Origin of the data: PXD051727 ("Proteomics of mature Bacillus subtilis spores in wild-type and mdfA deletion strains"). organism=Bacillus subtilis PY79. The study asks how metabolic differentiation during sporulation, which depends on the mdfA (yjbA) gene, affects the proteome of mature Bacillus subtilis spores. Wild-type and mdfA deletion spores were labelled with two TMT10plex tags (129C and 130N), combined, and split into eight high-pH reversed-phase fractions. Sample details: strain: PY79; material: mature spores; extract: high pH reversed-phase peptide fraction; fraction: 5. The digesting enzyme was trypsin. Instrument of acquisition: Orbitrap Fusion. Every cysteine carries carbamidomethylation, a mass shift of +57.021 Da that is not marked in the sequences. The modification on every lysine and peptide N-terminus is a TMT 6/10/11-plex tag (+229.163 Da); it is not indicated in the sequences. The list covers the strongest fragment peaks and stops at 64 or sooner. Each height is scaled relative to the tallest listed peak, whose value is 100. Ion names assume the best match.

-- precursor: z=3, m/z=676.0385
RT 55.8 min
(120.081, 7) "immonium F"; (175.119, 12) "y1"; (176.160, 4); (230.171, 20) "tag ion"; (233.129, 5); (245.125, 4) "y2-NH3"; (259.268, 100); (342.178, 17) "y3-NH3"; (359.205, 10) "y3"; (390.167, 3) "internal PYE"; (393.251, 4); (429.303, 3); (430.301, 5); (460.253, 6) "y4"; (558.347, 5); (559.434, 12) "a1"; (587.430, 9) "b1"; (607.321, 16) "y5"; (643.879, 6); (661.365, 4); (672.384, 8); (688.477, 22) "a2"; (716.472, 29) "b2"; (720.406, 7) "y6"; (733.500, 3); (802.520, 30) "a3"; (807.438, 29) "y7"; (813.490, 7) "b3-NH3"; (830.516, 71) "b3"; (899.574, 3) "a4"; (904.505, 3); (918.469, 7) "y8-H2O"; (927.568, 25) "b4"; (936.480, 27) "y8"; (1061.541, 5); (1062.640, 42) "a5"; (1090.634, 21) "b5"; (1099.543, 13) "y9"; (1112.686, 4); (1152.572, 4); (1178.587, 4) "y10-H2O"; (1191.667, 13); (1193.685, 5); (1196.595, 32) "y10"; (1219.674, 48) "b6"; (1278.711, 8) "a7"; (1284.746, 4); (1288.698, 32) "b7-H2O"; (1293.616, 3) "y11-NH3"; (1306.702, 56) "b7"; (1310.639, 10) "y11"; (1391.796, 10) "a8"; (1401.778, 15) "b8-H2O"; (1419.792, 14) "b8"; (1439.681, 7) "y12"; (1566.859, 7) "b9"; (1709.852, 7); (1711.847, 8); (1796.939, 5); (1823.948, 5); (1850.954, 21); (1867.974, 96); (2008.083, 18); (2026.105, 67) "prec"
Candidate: KENPYESIFTPSR
ID confidence: confident
Calculated monoisotopic mass: 2025.0937 Da | Error: -0.0 ppm | Matched intensity: 69% | Source protein: Putative Rieske 2Fe-2S iron-sulfur protein YhfW (yhfW, O07622) | Protein's organism: Bacillus subtilis | Neutral mass: 2025.094 Da | Order taken from the database: P11-S12